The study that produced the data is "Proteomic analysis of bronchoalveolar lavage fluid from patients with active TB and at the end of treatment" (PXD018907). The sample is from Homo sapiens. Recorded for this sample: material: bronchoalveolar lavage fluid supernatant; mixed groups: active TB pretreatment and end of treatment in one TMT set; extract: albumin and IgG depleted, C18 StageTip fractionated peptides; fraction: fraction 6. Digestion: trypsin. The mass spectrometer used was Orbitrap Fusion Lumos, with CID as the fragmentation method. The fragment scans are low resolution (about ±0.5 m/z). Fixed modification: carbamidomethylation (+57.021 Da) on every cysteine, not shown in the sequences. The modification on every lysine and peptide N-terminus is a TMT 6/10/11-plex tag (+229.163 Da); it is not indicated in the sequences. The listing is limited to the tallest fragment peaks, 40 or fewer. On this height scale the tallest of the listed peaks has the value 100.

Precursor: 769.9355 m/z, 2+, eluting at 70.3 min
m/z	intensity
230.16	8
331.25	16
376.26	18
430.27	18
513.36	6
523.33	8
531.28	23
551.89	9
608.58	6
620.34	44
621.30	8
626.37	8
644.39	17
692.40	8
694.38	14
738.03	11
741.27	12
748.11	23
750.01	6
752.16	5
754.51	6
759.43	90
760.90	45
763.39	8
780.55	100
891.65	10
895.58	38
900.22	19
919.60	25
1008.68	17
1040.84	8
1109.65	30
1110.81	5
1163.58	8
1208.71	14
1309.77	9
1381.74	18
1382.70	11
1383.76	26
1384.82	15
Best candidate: TVTIN[Deamidated]CPFK
Match confidence: 0.99
Molecular formula: C64[13C]8H117N13[15N]2O19S
Calculated mass: 1537.8580 Da
Precursor mass error: -1.0 ppm
Explained intensity: 72%
Bonds covered: 8 of 8
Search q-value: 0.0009
Protein: Polymeric immunoglobulin receptor (PIGR, P01833)
Residues whose order the peaks leave open: none
Fragment assignments:
230.16	8	unknown
331.25	16	b1
376.26	18	y1
430.27	18	b2
513.36	6	b3-H2O
523.33	8	y2
531.28	23	b3
551.89	9	unknown
608.58	6	unknown
620.34	44	y3
621.30	8	y3 13C
626.37	8	b4-H2O
644.39	17	b4
692.40	8	unknown
694.38	14	unknown
738.03	11	unknown
741.27	12	b5-H2O
748.11	23	unknown
750.01	6	unknown
752.16	5	unknown
754.51	6	unknown
759.43	90	b5
760.90	45	prec-H2O²⁺
763.39	8	y4-NH3
780.55	100	y4
891.65	10	unknown
895.58	38	y5
900.22	19	unknown
919.60	25	b6
1008.68	17	y6
1040.84	8	unknown
1109.65	30	y7
1110.81	5	y7 13C
1163.58	8	b8
1208.71	14	y8
1309.77	9	unknown
1381.74	18	unknown
1382.70	11	unknown
1383.76	26	unknown
1384.82	15	unknown